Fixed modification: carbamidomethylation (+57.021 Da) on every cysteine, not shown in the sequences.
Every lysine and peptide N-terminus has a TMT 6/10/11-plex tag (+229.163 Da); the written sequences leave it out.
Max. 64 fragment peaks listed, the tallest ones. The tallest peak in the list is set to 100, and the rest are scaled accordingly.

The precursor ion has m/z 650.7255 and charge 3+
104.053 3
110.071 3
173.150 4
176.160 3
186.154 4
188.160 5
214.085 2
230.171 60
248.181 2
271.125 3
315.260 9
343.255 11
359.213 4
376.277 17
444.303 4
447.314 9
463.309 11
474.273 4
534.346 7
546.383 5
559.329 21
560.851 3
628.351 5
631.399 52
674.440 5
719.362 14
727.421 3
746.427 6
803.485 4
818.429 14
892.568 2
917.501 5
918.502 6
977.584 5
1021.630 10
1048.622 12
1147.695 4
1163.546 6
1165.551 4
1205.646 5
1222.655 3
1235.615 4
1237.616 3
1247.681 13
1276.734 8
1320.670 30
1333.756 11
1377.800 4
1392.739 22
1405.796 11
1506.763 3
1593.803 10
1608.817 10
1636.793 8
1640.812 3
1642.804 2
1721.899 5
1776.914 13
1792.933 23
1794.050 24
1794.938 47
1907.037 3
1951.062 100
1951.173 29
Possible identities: {"EGKFGAVEGAVAK": "90%"}
Chemical formula: C80[13C]12H151N18[15N]3O24
Precursor mass error: -0.4 ppm
Explained intensity: 19%
Cleavages seen: 9 of 12
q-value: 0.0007
Organism: Homo sapiens
Peak identities:
230.171,whole tag
359.213,b1
376.277,y1
447.314,y2
546.383,y3
674.440,y5
803.485,y6
977.584,b5
1048.622,b6
1147.695,b7
1276.734,b8
1333.756,b9

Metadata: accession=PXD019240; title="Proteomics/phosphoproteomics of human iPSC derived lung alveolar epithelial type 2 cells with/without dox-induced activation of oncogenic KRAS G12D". The origin of the sample is Homo sapiens. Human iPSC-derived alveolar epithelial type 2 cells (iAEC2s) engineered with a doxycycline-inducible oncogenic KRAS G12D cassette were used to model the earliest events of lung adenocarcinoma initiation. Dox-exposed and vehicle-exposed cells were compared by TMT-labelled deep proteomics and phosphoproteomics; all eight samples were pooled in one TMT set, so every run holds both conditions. Sample details: strain: iPSC line with NKX2-1 GFP and SFTPC tdTomato reporters; material: iPSC-derived alveolar epithelial type 2 cells; genotype: doxycycline-inducible KRAS G12D in AAVS1; extract: whole proteome; tmt mix: doxycycline vs vehicle. Proteolytic enzyme: trypsin. Mass spectrometer used: Q Exactive HF-X. Note that fragments of known charge are reported as if singly charged.